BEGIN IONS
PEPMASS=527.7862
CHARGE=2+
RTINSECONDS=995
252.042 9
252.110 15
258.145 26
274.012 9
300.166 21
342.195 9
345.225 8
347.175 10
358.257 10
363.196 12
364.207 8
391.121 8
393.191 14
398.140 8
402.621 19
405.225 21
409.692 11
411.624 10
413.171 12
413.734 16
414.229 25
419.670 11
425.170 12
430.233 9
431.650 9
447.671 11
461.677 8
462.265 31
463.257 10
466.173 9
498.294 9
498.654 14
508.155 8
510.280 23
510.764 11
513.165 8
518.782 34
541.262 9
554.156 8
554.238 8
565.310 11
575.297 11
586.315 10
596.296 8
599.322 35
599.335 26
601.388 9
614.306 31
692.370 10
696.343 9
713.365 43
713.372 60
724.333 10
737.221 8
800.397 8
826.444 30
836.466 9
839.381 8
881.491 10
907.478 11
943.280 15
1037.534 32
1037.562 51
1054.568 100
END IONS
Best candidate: EVLNHVTSR (99%)
Modified residues: none
Chemical formula: C44H75N15O15
Calculated mass: 1053.5567 Da
Explained intensity: 26%
Cleavages seen: 6 of 8
Species: Caulobacter vibrioides
Neutral mass: 1053.558 Da
Residues the ladder does not order: T7-R9
Labelled peaks:
ion	m/z
y5 2+	300.166
y3	363.196
y7 2+	413.734
y4	462.265
y8 2+	463.257
p-H2O 2+	518.782
b5-H2O	575.297
y5	599.322
b6	692.370
y6-NH3	696.343
y6	713.372
y7	826.444

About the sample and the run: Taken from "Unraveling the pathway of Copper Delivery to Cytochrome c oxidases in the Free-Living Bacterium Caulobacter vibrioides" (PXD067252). The specimen is from Caulobacter vibrioides NA1000. Conditions of this sample: strain: NA1000; material: whole cells. Digested with trypsin. MS used: timsTOF Pro.